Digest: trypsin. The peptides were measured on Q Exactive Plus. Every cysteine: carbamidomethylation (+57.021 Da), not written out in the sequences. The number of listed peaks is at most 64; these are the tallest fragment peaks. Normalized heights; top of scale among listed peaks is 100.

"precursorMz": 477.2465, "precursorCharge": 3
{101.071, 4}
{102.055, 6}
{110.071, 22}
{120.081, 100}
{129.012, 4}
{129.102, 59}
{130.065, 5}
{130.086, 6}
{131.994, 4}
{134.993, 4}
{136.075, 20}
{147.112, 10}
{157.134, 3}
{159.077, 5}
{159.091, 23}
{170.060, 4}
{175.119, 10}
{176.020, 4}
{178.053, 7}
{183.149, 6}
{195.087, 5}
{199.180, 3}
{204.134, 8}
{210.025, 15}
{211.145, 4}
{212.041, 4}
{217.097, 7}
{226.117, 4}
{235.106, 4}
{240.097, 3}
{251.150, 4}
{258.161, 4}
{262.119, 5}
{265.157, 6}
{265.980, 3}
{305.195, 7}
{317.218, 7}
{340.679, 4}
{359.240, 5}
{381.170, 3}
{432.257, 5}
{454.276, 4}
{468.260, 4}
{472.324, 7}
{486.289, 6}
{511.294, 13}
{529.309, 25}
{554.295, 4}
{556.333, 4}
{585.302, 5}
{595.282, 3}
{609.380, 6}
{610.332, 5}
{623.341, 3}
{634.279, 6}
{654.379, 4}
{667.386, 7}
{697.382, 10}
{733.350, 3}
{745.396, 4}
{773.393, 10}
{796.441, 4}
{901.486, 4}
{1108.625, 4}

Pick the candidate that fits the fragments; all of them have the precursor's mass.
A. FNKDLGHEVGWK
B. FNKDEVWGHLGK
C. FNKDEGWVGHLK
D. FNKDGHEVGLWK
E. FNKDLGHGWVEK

Choice B, FNKDEVWGHLGK. b and y ions with a match: 2 for A, 10 for B, 5 for C, 2 for D and 2 for E.

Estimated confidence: 0.99
Ions assigned:
102.055  imm. E
110.071  imm. H
120.081  imm. F
129.102  y1-H2O
130.086  y1-NH3
147.112  y1
159.091  imm. W
195.087  int GH
204.134  y2
251.150  int HL
262.119  b2
317.218  y3
340.679  y6-NH3++
454.276  y4
511.294  y5
634.279  b5
697.382  y6
733.350  b6
796.441  y7